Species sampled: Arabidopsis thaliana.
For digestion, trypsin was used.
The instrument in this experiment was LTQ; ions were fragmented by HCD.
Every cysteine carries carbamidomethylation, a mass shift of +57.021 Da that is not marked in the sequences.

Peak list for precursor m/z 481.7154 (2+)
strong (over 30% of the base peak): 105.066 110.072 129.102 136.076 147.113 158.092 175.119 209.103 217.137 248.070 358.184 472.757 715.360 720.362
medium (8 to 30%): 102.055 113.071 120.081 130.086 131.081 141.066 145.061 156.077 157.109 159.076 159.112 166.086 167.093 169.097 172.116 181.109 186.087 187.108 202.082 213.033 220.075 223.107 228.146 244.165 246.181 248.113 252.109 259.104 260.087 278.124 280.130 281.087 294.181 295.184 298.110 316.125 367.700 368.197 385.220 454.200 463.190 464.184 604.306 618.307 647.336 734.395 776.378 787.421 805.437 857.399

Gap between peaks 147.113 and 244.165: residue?
Between the peaks lies a gap of 97.052, matching proline (P), for which the residue mass is 97.053.

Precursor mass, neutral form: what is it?
961.416 Da = 2 × (m/z − 1.00728).

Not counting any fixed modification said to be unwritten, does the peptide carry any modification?
Negative.

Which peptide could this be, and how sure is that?
#1 SCPAESSPK 95%

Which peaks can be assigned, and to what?
y7: 715.360
y1: 147.113
y1-18: 129.102
b2: 248.070
y7^2: 358.184
y1-17: 130.086
a2: 220.075
imm E: 102.055
y2: 244.165
y6: 618.307

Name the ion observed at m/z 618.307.
m/z: 618.307 | Ion: y6 | Description: the last 6 residues (AESSPK), charge 1+